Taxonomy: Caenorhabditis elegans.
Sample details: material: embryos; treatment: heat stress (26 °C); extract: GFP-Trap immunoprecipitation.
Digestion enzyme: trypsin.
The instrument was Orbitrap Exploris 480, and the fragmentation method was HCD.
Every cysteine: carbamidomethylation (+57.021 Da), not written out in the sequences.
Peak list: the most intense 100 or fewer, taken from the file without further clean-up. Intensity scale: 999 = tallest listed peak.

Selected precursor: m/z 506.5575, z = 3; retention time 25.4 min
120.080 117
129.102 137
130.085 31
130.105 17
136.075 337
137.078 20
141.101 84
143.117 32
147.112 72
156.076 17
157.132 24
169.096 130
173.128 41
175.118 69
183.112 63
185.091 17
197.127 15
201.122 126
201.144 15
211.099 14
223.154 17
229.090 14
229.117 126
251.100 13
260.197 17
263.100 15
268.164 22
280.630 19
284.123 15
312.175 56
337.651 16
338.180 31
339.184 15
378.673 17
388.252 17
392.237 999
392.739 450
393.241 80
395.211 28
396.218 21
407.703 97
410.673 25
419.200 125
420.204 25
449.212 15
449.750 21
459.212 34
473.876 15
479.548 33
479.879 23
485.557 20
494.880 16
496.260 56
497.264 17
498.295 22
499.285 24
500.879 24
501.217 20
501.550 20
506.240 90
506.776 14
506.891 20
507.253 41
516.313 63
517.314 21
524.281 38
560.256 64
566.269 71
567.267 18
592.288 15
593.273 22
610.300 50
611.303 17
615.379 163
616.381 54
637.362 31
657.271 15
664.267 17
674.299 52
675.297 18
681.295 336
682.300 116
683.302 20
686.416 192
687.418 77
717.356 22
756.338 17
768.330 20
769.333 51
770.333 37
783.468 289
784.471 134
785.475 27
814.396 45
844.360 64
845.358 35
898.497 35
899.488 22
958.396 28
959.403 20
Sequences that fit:
* RFDFDYNTM[+15.9949]HR (confidence 0.99)
Formula: C66H92N20O20S
Calculated monoisotopic mass: 1516.6517 Da
Precursor mass error: -0.7 ppm
Matched intensity: 30%
Backbone bonds with an ion: 8 of 10
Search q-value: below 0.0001
Protein: Ubiquitin carboxyl-terminal hydrolase 47 (CELE_T05H10.1, Q22240)
Protein positions: 299-309
Protein's organism: Caenorhabditis elegans
Order not fixed by the main ion series: R1-D3
Annotation:
175.118,y1
312.175,y2
459.212,y3
560.256,y4
280.630,y4++
674.299,y5
337.651,y5++
419.200,b3
566.269,b4
681.295,b5
844.360,b6
958.396,b7
395.211,y3-CH4SO
496.260,y4-CH4SO
610.300,y5-CH4SO
657.271,y5-NH3
410.673,y6-NH3++
664.267,b5-NH3
500.879,precursor-NH3+++
120.080,immonium F
136.075,immonium Y
137.078,immonium Y M+1
420.204,b3 M+1
497.264,y4-CH4SO M+1
501.217,precursor-NH3+++ M+1
501.550,precursor-NH3+++ M+2
611.303,y5-CH4SO M+1
675.297,y5 M+1
682.300,b5 M+1
683.302,b5 M+2
845.358,b6 M+1
959.403,b7 M+1